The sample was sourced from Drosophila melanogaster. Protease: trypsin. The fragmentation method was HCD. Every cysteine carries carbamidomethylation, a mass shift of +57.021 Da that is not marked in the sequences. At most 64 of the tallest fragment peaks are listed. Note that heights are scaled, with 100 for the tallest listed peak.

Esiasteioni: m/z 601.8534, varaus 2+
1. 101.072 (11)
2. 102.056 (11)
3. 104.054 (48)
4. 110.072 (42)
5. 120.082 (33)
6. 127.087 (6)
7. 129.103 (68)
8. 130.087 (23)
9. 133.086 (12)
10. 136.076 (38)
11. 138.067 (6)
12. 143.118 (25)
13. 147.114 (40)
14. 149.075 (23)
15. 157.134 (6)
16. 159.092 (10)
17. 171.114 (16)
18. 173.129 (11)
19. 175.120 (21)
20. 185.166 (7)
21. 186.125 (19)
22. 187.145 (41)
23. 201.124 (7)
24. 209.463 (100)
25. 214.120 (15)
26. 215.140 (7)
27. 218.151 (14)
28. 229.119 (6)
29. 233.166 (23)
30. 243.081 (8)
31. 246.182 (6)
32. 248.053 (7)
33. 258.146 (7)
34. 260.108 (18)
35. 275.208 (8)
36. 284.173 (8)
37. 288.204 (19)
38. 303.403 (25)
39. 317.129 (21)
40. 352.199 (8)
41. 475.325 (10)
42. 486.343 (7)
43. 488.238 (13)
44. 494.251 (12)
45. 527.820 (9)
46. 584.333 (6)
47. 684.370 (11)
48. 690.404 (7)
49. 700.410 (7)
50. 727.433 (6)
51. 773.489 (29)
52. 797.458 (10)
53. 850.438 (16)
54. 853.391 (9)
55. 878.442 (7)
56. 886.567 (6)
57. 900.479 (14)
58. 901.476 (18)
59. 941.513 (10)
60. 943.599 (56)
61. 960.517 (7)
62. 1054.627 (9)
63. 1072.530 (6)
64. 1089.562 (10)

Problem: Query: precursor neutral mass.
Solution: 1201.692 Da = 2 × (m/z − 1.00728).

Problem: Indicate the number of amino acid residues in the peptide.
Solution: Residues: 11.

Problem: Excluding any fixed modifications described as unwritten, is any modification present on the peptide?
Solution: No reportable modification.

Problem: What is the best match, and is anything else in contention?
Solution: {"MQGLGLQSLKK": "99%"}

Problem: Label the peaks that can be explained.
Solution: y1 = 147.114, y2 = 275.208, y4 = 475.325, y7 = 773.489, y8 = 886.567, y9 = 943.599, b2 = 260.108, b3 = 317.129, y1-H2O = 129.103, y1-NH3 = 130.087, y10-NH3 = 1054.627, y10-NH3(2+) = 527.820, b2-NH3 = 243.081, Q immonium = 101.072, M immonium = 104.054

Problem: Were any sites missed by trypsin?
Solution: Missed cleavages: 1; C-terminal to K10.

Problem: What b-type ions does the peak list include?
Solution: b2 and b3.

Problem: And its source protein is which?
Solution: GEO09626p1 (ND-MLRQ, Q8SYJ2), residues 1 to 11.